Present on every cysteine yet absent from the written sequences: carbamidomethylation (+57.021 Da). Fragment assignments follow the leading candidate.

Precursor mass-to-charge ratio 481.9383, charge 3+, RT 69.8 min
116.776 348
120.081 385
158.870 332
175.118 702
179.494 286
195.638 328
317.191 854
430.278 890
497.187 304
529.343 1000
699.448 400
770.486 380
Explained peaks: 175.12 y1 +R, 317.19 y3 +AA, 430.28 y4 +L, 529.34 y5 +V, 699.45 y7 +AV, 770.49 y8 +A
Possible identities:
#1 VAECTLAAVVLAAR (confidence 90%)
Modifications: only the fixed ones
Molecular formula: C62H110N18O19S
Bonds covered: 6 of 13
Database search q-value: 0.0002
Protein match: Galactokinase (ASPBRDRAFT_125845, A0A1L9UJQ8)
Species: Aspergillus brasiliensis
Precursor neutral mass: 1442.793 Da
Residues the ladder does not order: V1-L6, A8-V9

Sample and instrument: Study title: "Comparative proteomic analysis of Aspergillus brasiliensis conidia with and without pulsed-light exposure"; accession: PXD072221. The sample was sourced from Aspergillus brasiliensis CBS 101740. The sample: strain: CBS 101740; material: conidia; treatment: pulsed light; dose: 1.24 J/cm2. The proteins were cleaved with trypsin. Acquisition instrument: Q Exactive HF.